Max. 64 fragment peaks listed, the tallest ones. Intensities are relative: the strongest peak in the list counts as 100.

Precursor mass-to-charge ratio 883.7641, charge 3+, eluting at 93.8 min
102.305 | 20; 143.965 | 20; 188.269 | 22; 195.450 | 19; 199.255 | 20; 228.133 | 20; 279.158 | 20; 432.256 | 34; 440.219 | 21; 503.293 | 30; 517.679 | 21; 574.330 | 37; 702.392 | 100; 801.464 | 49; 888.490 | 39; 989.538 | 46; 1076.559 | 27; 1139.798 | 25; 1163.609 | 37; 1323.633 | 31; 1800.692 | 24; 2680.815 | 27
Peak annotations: 432.256 is y4; 503.293 is y5 +A; 574.330 is y6 +A; 702.392 is y7 +Q; 801.464 is y8 +V; 888.490 is y9 +S; 989.538 is y10 +T; 1076.559 is y11 +S; 1163.609 is y12 +S; 1323.633 is y13 +C[+57.0215]; 279.158 is y6-NH3++; 228.133 is int VQ
Best hit: EQQGKVDEEIGLC[+57.0215]SSTSVQAASGIR
Confidence: good
Modified residues: carbamidomethylation on C13; Error: -0.3 ppm; Share of listed intensity explained: 68%; Backbone bonds with an ion: 10 of 24; Protein's organism: Homo sapiens; Order taken from the database: E1-L12, S22-R25

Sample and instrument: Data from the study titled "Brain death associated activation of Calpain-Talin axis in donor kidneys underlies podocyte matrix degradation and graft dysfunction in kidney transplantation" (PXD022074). This sample is of Homo sapiens origin. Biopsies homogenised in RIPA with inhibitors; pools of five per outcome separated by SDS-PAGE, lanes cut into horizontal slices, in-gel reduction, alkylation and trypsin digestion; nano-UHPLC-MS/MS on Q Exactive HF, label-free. Sample conditions: run type: fraction series; material: kidney cortex biopsy, pooled; fraction: gel slice 03. The protease here was trypsin. For these measurements the instrument was Q Exactive HF.